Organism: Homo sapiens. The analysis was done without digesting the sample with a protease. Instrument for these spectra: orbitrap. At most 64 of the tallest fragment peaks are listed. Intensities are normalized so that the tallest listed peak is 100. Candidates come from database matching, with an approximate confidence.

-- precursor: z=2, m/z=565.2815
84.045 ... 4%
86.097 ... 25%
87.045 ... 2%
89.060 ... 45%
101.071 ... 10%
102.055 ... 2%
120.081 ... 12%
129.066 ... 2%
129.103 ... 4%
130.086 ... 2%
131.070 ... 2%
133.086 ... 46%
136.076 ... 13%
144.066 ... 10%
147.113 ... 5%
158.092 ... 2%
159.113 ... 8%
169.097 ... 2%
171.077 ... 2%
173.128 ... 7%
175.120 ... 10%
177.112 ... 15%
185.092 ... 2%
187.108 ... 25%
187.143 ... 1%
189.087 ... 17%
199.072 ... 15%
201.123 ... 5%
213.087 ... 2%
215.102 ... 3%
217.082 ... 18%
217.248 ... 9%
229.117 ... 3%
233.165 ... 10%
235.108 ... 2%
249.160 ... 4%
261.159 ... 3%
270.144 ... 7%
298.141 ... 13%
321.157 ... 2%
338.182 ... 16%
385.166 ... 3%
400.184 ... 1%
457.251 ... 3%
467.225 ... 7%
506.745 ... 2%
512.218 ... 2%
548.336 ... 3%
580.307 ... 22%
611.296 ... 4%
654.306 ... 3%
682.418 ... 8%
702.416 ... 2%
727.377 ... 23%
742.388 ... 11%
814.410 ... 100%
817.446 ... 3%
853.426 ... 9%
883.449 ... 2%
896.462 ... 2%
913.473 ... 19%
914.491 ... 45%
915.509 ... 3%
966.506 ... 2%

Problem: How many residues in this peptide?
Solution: Number of residues: 9.

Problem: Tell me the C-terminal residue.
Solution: Arginine, symbol R.

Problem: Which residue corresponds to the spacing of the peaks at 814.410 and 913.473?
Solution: The two peaks differ by 99.063; this matches valine (V), residue mass 99.068.

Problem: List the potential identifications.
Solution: DTVSFLEYR, probability 0.99

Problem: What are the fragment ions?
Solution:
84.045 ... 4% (E-H2O immonium)
86.097 ... 25% (L/I immonium)
87.045 ... 2% (?)
89.060 ... 45% (?)
101.071 ... 10% (?)
102.055 ... 2% (E immonium)
120.081 ... 12% (F immonium)
129.066 ... 2% (?)
129.103 ... 4% (?)
130.086 ... 2% (?)
131.070 ... 2% (?)
133.086 ... 46% (?)
136.076 ... 13% (Y immonium)
144.066 ... 10% (?)
147.113 ... 5% (?)
158.092 ... 2% (y1-NH3)
159.113 ... 8% (VS-CO internal)
169.097 ... 2% (VS-H2O internal)
171.077 ... 2% (?)
173.128 ... 7% (TV-CO internal)
175.120 ... 10% (y1)
177.112 ... 15% (?)
185.092 ... 2% (?)
187.108 ... 25% (VS internal)
187.143 ... 1% (?)
189.087 ... 17% (a2)
199.072 ... 15% (b2-H2O)
201.123 ... 5% (TV internal)
213.087 ... 2% (?)
215.102 ... 3% (?)
217.082 ... 18% (b2)
217.248 ... 9% (?)
229.117 ... 3% (?)
233.165 ... 10% (FL-CO internal)
235.108 ... 2% (SF internal)
249.160 ... 4% (?)
261.159 ... 3% (FL internal)
270.144 ... 7% (?)
298.141 ... 13% (b3-H2O)
321.157 ... 2% (y2-NH3)
338.182 ... 16% (y2)
385.166 ... 3% (?)
400.184 ... 1% (?)
457.251 ... 3% (?)
467.225 ... 7% (y3)
506.745 ... 2% (?)
512.218 ... 2% (?)
548.336 ... 3% (?)
580.307 ... 22% (y4)
611.296 ... 4% (?)
654.306 ... 3% (?)
682.418 ... 8% (?)
702.416 ... 2% (?)
727.377 ... 23% (y5)
742.388 ... 11% (?)
814.410 ... 100% (y6)
817.446 ... 3% (?)
853.426 ... 9% (?)
883.449 ... 2% (?)
896.462 ... 2% (?)
913.473 ... 19% (y7)
914.491 ... 45% (?)
915.509 ... 3% (?)
966.506 ... 2% (?)

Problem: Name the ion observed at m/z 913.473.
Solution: Peak m/z 913.473 -> y7: the last 7 residues (VSFLEYR), charge 1+.